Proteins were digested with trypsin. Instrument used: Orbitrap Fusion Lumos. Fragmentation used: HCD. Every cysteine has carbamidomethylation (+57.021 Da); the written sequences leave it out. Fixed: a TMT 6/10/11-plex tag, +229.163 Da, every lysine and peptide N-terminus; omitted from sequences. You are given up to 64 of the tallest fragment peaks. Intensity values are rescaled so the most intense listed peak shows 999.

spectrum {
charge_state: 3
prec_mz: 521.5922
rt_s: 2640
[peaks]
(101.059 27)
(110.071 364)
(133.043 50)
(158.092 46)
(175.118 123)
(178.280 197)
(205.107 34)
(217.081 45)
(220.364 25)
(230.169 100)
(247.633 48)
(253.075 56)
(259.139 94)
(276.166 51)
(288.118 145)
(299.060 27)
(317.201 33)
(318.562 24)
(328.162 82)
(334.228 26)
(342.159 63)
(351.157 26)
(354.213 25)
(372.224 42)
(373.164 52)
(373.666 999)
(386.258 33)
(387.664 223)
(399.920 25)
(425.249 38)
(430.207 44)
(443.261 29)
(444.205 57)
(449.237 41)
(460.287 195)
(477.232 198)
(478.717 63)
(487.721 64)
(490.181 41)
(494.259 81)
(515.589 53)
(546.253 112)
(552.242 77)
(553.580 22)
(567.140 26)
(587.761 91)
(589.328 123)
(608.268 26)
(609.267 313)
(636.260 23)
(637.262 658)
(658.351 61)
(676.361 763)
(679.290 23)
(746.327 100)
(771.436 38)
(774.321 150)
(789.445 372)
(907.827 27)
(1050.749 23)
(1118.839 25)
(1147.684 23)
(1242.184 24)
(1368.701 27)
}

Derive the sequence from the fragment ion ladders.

Neutral precursor mass: 1561.755 Da, from m/z 521.5922 at charge 3+.

y ions in order from the C-terminus, measured from water plus a proton (19.018):
y1 175.118: +156.100 = R
y2 276.166: +101.048 = T
y4 460.287: +184.121 = tentatively A + L/I, order unknown
y5 589.328: +129.041 = E
y6 676.361: +87.033 = S
y7 789.445: +113.084 = L/I
Step from the final y ion to the whole peptide (MH+): 773.32 = unidentified residues

We read the b series from the N-terminus, starting from a proton (1.007):
b1 317.201: +316.194 = S with the terminal +229.16
b2 477.232: +160.031 = C(+57.02)
b3 637.262: +160.030 = C(+57.02)
b4 774.321: +137.059 = H

Sequence with mass gaps: SCCHLSE(184.121 Da)TR. L stands for leucine or isoleucine, which have the same mass.

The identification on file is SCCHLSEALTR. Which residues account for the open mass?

- AL: calculated 184.121, observed 184.121
Whole peptide: calculated 1561.754 Da, measured 1561.755.

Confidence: very high
Peak assignments:
- 676.36: y6
- 637.26: b3
- 789.45: y7
- 110.07: immonium H
- 609.27: a3
- 387.66: b4^2
- 477.23: b2
- 460.29: y4
- 774.32: b4
- 288.12: internal-SEA
- 175.12: y1
- 589.33: y5
- 746.33: a4
- 230.17: tag ion
- 259.14: y2-NH3
- 587.76: b8^2
- 552.24: b7^2
- 487.72: b6^2
- 478.72: b6-H2O^2
- 658.35: y6-H2O
- 444.21: b5^2
- 515.59: parent-H2O^3
- 276.17: y2
- 133.04: immonium C(cam)
- 158.09: y1-NH3
- 217.08: internal-SE
- 372.22: y3-NH3
- 449.24: a2
- 771.44: y7-H2O
- 317.20: b1
- 443.26: y4-NH3